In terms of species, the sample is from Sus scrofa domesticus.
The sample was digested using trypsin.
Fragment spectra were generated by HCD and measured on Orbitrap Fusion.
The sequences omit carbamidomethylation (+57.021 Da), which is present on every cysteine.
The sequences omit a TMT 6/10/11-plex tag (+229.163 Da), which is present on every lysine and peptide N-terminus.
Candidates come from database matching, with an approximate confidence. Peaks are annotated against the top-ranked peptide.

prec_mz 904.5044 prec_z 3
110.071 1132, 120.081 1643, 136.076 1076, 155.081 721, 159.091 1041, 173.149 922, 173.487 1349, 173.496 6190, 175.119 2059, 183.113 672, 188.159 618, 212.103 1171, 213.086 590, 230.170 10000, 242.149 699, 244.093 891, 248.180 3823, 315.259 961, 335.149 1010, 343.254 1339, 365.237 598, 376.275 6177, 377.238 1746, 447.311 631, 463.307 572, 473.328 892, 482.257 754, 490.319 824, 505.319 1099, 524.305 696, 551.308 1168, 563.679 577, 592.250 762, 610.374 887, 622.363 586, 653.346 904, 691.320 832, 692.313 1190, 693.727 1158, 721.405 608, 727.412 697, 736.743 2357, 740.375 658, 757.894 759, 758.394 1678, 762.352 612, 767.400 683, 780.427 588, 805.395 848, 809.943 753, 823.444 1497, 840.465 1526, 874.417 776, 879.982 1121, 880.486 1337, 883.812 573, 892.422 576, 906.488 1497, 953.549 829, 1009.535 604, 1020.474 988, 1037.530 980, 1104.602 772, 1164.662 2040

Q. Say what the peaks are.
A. 110.071 is imm(H), 120.081 is imm(F), 230.170 is whole tag, 376.275 is y1, 463.307 is y2, 482.257 is b2, 551.308 is b5++, 610.374 is y3, 721.405 is y4-H2O, 757.894 is b9-H2O++, 823.444 is b10++, 840.465 is y5, 879.982 is b11++, 880.486 is b11++ isotope, 953.549 is y6

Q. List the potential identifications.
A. HDFKDGICTLLITEFSK
Confidence in the match: secure, 99%
Other candidates: none in contention

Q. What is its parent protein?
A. Myomesin-1 (MYOM1, A0A480KXA1), residues 1372 to 1388; it is shared, with other genes numbering 4.